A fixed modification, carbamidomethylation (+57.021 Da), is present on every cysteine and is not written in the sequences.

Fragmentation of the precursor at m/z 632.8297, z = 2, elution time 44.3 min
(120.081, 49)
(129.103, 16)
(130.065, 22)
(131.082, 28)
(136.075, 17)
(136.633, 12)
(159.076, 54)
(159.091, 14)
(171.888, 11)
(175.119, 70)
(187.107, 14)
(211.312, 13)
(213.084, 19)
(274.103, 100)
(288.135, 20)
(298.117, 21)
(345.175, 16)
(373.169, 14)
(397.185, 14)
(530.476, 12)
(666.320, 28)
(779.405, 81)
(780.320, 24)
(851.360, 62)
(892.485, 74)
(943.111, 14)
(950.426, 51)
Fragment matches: 120.08 = immonium F, 131.08 = a2, 159.08 = b2, 175.12 = y1, 274.10 = b3, 345.18 = a4, 373.17 = b4, 666.32 = y5, 779.41 = y6, 892.49 = y7
Call: SADVILTQFDR (high)
PTMs: none
Calculated mass: 1263.6459 Da
Precursor mass error: -0.8 ppm
Cleavages seen: 6 of 10
Neutral mass: 1263.645 Da

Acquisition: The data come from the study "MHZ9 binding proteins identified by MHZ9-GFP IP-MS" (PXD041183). Source organism: Oryza sativa. Experimental condition: material: etiolated seedlings; treatment: ethylene; dose: 10 μL/L; time: 8 h ethylene, 2-day-old seedlings; extract: GFP-Trap immunoprecipitation. The proteins underwent trypsin digestion. The experiment used Q Exactive as its mass spectrometer.